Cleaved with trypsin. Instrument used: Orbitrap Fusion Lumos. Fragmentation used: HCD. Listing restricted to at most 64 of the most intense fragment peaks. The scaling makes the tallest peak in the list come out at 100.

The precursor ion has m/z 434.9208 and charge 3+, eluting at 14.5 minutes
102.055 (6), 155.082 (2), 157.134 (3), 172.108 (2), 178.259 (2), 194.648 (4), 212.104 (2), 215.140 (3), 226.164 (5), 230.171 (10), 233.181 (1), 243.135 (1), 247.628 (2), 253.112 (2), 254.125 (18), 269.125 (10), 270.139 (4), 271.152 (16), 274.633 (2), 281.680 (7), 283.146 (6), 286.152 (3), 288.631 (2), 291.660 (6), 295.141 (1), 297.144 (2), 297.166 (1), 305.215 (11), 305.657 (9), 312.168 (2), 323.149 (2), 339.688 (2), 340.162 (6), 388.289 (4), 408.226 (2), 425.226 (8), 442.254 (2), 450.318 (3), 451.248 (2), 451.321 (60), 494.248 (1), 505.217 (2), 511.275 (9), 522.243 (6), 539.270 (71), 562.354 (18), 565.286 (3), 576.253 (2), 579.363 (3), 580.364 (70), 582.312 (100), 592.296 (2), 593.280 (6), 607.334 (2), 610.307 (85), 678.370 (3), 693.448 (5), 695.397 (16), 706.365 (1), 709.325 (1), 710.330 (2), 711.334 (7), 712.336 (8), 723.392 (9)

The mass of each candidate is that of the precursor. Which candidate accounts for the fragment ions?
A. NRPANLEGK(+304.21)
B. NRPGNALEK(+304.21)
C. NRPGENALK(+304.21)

Option B.

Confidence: 0.99
Fragment ions: 582.312 a6, 610.307 b6, 539.270 b5, 580.364 y2, 451.321 y1, 254.125 b2-17, 562.354 y2-18, 271.152 b2, 695.397 a7, 305.215 whole tag, 269.125 int(PGN), 511.275 a5, 305.657 b6^2, 723.392 b7, 425.226 b4, 281.680 y2-18^2, 522.243 b5-17, 593.280 b6-17, 340.162 int(PGNA), 102.055 Imm-E, 226.164 y1^2, 693.448 y3, 270.139 b5^2, 215.140 int(LE-28), 155.082 int(PG), 297.144 b6-17^2, 592.296 b6-18, 706.365 b7-17, 243.135 int(LE)